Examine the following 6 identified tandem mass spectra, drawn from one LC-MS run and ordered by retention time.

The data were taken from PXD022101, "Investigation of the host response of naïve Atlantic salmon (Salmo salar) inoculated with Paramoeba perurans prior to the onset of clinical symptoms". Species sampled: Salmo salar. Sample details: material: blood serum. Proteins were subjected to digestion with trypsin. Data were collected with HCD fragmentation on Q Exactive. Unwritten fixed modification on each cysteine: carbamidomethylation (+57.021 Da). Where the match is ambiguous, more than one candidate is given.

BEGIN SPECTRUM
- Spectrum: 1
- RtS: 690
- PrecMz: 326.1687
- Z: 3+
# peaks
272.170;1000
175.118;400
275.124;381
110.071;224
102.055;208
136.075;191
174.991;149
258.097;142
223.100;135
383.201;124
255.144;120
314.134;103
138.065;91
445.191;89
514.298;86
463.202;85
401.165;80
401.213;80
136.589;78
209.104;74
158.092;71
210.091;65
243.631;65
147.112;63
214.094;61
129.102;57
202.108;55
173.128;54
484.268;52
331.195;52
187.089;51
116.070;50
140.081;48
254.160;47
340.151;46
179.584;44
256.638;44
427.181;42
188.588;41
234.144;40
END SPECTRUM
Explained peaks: y2 = 272.17; y1 = 175.12; b2 = 275.12; immonium H = 110.07; immonium E = 102.06; b4-H2O^2+ = 223.10; y3-H2O = 383.20; y2-NH3 = 255.14; b2^2+ = 138.07; b4-H2O = 445.19; y4 = 514.30; b4 = 463.20; y3 = 401.21; y2^2+ = 136.59; y1-NH3 = 158.09; y2-H2O = 254.16; b3-H2O^2+ = 179.58; b3^2+ = 188.59
Assignment: HHTSLEPR (prob. 99%)
Theoretical neutral mass: 975.4886 Da
Explained intensity: 68%
Cleavages seen: 6 of 7

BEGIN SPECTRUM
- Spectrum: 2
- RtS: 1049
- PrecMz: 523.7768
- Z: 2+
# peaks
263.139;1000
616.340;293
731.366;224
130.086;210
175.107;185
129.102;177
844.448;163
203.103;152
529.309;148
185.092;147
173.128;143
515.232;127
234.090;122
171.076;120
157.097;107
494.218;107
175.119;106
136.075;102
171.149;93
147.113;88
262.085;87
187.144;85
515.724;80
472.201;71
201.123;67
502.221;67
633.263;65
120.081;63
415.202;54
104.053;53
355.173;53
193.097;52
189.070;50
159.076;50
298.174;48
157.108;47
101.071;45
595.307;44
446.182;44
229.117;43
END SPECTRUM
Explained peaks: y6 = 616.34; y7 = 731.37; a2 = 175.11; y8 = 844.45; b2 = 203.10; y5 = 529.31; b2-H2O = 185.09; y1 = 175.12; b3-H2O = 298.17; y1-H2O = 157.11
Assignment: TTLDSPSGLR (prob. 99%)
Theoretical neutral mass: 1045.5404 Da
Explained intensity: 30%
Cleavages seen: 5 of 9

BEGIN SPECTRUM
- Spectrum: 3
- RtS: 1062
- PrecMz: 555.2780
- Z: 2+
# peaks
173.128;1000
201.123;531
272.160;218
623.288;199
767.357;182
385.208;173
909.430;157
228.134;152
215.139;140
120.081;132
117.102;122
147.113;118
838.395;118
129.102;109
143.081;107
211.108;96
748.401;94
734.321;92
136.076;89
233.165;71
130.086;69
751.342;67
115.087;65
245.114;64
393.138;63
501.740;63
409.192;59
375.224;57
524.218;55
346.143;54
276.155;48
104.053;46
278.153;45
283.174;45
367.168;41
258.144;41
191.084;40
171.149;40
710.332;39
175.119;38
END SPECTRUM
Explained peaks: a2 = 173.13; b2 = 201.12; b3 = 272.16; y7 = 767.36; y9 = 909.43; y1 = 147.11; y8 = 838.40; y1-H2O = 129.10; internal AA = 143.08; immonium Y = 136.08; y1-NH3 = 130.09; internal AA-CO = 115.09; internal GGYD = 393.14; y3 = 375.22; y2 = 276.16; y2-H2O = 258.14; y6 = 710.33
Assignment: SLAAGGYDVEK (prob. 99%)
Theoretical neutral mass: 1108.5401 Da
Explained intensity: 61%
Cleavages seen: 7 of 10

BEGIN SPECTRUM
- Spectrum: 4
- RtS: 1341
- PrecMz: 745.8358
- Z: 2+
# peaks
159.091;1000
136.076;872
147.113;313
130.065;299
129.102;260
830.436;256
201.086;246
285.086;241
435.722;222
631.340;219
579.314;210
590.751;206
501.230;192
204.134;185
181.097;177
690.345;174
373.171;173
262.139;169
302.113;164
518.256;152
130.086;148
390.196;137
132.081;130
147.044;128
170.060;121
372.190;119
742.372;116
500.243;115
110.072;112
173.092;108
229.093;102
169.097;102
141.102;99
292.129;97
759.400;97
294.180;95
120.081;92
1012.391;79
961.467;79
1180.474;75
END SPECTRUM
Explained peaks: immonium W = 159.09; y1 = 147.11; y1-H2O = 129.10; y7 = 830.44; y5 = 631.34; y4-NH3 = 501.23; y3-NH3 = 373.17; y2 = 262.14; b2 = 302.11; y4 = 518.26; y1-NH3 = 130.09; y3 = 390.20; y3-H2O = 372.19; y6-NH3 = 742.37; y4-H2O = 500.24; internal NN = 229.09; y6 = 759.40; y8 = 961.47
Assignment: WDNNMAQIQQDK (prob. 99%)
Theoretical neutral mass: 1489.6620 Da
Explained intensity: 48%
Cleavages seen: 9 of 11

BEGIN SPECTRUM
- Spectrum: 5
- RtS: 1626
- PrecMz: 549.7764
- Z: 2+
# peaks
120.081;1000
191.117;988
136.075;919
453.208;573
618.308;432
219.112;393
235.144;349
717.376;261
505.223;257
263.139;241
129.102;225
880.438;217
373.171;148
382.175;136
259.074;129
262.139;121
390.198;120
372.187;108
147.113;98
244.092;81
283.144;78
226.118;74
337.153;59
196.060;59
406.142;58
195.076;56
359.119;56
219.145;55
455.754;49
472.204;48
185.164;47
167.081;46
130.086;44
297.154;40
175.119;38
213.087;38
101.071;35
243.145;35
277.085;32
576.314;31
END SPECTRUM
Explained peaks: immonium F = 120.08; a2 = 191.12; immonium Y = 136.08; y5 = 618.31; b2 = 219.11; internal YV-CO = 235.14; y6 = 717.38; y4 = 505.22; internal YV = 263.14; y1-H2O = 129.10; y7 = 880.44; y3-NH3 = 373.17; b3 = 382.18; y2 = 262.14; y3 = 390.20; y3-H2O = 372.19; y1 = 147.11; internal DQ = 244.09; internal DQD = 359.12; internal IDQD = 472.20; y1-NH3 = 130.09; immonium Q = 101.07; b5-H2O = 576.31
Assignment: AFYVIDQDK (prob. 98%)
Theoretical neutral mass: 1097.5393 Da
Explained intensity: 81%
Cleavages seen: 7 of 8

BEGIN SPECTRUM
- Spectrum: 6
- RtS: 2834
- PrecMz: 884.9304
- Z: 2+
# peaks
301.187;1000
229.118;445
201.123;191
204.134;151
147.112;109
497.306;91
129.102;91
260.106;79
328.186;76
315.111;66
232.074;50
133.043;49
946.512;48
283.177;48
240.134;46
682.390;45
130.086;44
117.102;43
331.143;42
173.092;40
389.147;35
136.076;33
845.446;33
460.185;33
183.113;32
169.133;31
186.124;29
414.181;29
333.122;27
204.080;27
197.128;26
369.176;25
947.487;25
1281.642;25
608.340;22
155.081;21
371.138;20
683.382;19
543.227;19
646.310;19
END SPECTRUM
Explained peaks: y3 = 301.19; b2 = 229.12; a2 = 201.12; y2 = 204.13; y1 = 147.11; y5 = 497.31; y1-H2O = 129.10; internal VC = 260.11; b3 = 328.19; internal CAT-H2O = 315.11; internal CA = 232.07; immonium C(cam) = 133.04; y3-H2O = 283.18; y7 = 682.39; y1-NH3 = 130.09; internal VCA = 331.14; internal AT = 173.09; internal EVC = 389.15; immonium Y = 136.08; y8 = 845.45; internal EVCA = 460.19; internal PV-CO = 169.13; y2-H2O = 186.12; internal CAT = 333.12; internal CA-CO = 204.08; internal PV = 197.13; y12 = 1281.64; y6-NH3 = 608.34; internal PG = 155.08; internal EVC-H2O = 371.14
Assignment: VEVCATYTYGQPVPGK (prob. 99%)
Theoretical neutral mass: 1767.8502 Da
Explained intensity: 91%
Cleavages seen: 9 of 15